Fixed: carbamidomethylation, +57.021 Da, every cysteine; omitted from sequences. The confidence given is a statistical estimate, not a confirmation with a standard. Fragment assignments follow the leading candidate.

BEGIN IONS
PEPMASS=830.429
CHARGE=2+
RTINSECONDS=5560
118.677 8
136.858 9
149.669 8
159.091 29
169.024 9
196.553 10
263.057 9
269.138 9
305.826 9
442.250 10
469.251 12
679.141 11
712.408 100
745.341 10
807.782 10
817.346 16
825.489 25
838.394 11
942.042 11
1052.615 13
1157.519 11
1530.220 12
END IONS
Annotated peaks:
  712.41 y7
  159.09 immonium W
  825.49 y8
  817.35 b6-H2O
  1052.62 y10
  469.25 int PASGR
First choice: EYWENLLPASGRPK [60%]

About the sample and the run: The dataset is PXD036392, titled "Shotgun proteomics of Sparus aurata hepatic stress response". Species sampled: Sparus aurata. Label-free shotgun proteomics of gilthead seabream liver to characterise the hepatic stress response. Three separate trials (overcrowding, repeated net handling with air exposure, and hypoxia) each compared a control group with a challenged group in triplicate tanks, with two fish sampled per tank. Conditions of this sample: material: liver; trial: overcrowding; time: 54 days. The digesting enzyme was trypsin. Tandem mass spectra were obtained on Q Exactive.